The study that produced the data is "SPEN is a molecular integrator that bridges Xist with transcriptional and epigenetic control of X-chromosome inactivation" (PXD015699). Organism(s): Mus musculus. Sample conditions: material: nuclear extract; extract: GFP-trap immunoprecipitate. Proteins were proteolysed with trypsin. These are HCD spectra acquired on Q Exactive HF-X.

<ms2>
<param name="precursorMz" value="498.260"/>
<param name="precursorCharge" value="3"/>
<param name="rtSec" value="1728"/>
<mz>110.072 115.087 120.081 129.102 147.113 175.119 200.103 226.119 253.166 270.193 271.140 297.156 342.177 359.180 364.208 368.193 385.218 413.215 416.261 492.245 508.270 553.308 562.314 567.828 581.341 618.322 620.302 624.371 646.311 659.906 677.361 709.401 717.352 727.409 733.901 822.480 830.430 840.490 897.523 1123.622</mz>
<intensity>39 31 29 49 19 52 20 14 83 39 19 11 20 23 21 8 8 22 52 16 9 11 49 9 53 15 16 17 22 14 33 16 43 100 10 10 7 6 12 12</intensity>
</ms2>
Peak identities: 175.119 [y1], 492.245 [y4], 620.302 [y5], 717.352 [y6], 359.180 [y6 2+], 830.430 [y7], 508.270 [b4-H2O], 646.311 [b5-NH3], 110.072 [immonium H], 120.081 [immonium F]
Peptide: QLFHHLPQETSR (prob. 90%)
Modified residues: none
Molecular formula: C66H101N21O19
Backbone bonds with an ion: 5 of 11
Protein match: E3 SUMO-protein ligase RanBP2 (Ranbp2, Q9ERU9)
Measured neutral mass: 1491.758 Da